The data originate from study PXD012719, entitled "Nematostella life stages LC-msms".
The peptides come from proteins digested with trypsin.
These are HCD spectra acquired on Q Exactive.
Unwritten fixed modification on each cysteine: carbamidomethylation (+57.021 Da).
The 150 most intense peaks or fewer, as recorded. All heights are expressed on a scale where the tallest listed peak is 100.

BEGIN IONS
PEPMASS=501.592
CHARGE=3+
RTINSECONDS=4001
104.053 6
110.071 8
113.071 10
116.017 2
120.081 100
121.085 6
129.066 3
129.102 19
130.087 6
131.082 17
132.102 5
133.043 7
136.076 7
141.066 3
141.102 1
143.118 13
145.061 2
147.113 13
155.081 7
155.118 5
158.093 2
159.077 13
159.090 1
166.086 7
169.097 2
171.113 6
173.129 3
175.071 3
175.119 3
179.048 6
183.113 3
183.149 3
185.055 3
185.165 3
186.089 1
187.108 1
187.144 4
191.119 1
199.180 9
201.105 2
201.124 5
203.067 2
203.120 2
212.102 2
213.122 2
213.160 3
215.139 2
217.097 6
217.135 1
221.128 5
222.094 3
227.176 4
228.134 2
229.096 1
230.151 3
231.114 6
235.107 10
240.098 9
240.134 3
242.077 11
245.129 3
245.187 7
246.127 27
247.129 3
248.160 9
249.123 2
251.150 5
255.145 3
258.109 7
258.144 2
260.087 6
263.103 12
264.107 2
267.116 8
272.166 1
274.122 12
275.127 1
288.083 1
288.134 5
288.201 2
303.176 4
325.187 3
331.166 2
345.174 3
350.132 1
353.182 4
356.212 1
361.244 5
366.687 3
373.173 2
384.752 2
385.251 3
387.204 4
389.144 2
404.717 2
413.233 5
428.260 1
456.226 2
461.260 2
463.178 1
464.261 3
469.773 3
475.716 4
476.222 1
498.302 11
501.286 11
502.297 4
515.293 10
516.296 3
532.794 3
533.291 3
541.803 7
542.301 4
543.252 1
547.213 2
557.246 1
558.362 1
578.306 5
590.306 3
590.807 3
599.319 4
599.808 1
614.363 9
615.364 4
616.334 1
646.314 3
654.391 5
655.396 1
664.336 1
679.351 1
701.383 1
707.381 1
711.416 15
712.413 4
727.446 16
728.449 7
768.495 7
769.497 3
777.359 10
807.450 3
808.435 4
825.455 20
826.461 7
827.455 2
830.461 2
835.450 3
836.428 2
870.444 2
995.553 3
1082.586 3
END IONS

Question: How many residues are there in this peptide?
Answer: 15 residues.

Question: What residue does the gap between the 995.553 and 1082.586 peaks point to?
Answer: The distance between the peaks is 87.033, which fits the residue mass of serine (S), 87.032.

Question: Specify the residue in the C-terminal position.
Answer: Lysine, i.e. K.

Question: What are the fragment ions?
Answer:
| m/z | ion |
|---|---|
| 110.071 | imm H |
| 120.081 | imm F |
| 121.085 | imm F 13C |
| 129.102 | y1-H2O |
| 130.087 | y1-NH3 |
| 131.082 | a2 |
| 141.066 | b2-H2O |
| 143.118 | GL-CO internal |
| 145.061 | SG internal |
| 147.113 | y1 |
| 159.077 | b2 |
| 171.113 | GL internal |
| 175.071 | DS-CO internal |
| 185.055 | DS-H2O internal |
| 187.144 | LT-CO internal |
| 203.067 | DS internal |
| 215.139 | LT internal |
| 221.128 | TF-CO internal |
| 228.134 | LN internal |
| 230.151 | y2-H2O |
| 231.114 | TF-H2O internal |
| 235.107 | FD-CO internal |
| 240.134 | SGL-H2O internal |
| 242.077 | DSG-H2O internal |
| 248.160 | y2 |
| 249.123 | TF internal |
| 251.150 | HL internal |
| 258.144 | SGL internal |
| 260.087 | DSG internal |
| 263.103 | FD internal |
| 264.107 | FD internal 13C |
| 288.134 | b3-H2O |
| 350.132 | FDS internal |
| 356.212 | y7²⁺ |
| 361.244 | y3 |
| 373.173 | DSGL internal |
| 404.717 | y8-NH3²⁺ |
| 413.233 | y8²⁺ |
| 461.260 | y9-NH3²⁺ |
| 469.773 | y9²⁺ |
| 498.302 | y4 |
| 532.794 | y11-H2O²⁺ |
| 533.291 | y11-NH3²⁺ |
| 541.803 | y11²⁺ |
| 542.301 | y11²⁺ 13C |
| 547.213 | b6-H2O |
| 590.306 | y12-H2O²⁺ |
| 590.807 | y12-NH3²⁺ |
| 599.319 | y12²⁺ |
| 654.391 | y6 |
| 655.396 | y6 13C |
| 664.336 | y13-NH3²⁺ |
| 711.416 | y7 |
| 807.450 | y8-H2O |
| 808.435 | y8-NH3 |
| 825.455 | y8 |
| 826.461 | y8 13C |
| 995.553 | y10 |
| 1082.586 | y11 |

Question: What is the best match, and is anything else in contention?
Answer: {"GTFDSGLNGGVHLTK": "confident"}